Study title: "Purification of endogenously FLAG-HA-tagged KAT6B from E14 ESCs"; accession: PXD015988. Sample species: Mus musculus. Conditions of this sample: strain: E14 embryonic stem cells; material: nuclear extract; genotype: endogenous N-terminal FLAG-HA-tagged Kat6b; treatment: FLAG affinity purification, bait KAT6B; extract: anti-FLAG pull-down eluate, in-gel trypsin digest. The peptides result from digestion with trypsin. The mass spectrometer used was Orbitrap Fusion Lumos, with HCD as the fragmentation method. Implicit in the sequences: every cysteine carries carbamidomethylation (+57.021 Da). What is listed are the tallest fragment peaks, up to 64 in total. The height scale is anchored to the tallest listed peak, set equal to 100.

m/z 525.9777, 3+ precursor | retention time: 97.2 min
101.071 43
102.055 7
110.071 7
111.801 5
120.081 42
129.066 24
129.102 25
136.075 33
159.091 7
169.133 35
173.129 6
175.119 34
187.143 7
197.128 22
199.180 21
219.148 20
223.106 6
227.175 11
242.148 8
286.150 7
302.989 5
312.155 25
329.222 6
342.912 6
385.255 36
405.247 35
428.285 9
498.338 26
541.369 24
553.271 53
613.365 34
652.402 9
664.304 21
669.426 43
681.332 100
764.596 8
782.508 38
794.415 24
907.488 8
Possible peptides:
1) KSLVLQLIQSYQR [0.99]
PTMs: none; Calculated mass: 1574.9144 Da; Intensity explained: 56%; Bonds covered: 8 of 12; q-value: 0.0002; Species: Mus musculus
Ions assigned:
101.071 43 immonium Q
102.055 7 unknown
110.071 7 unknown
111.801 5 unknown
120.081 42 unknown
129.066 24 unknown
129.102 25 unknown
136.075 33 immonium Y
159.091 7 unknown
169.133 35 unknown
173.129 6 unknown
175.119 34 y1
187.143 7 unknown
197.128 22 unknown
199.180 21 LI-CO internal
219.148 20 unknown
223.106 6 unknown
227.175 11 LI internal
242.148 8 LQ internal
286.150 7 y2-NH3
302.989 5 unknown
312.155 25 unknown
329.222 6 b3
342.912 6 unknown
385.255 36 unknown
405.247 35 unknown
428.285 9 b4
498.338 26 unknown
541.369 24 b5
553.271 53 y4
613.365 34 unknown
652.402 9 b6-NH3
664.304 21 y5-NH3
669.426 43 b6
681.332 100 y5
764.596 8 unknown
782.508 38 b7
794.415 24 y6
907.488 8 y7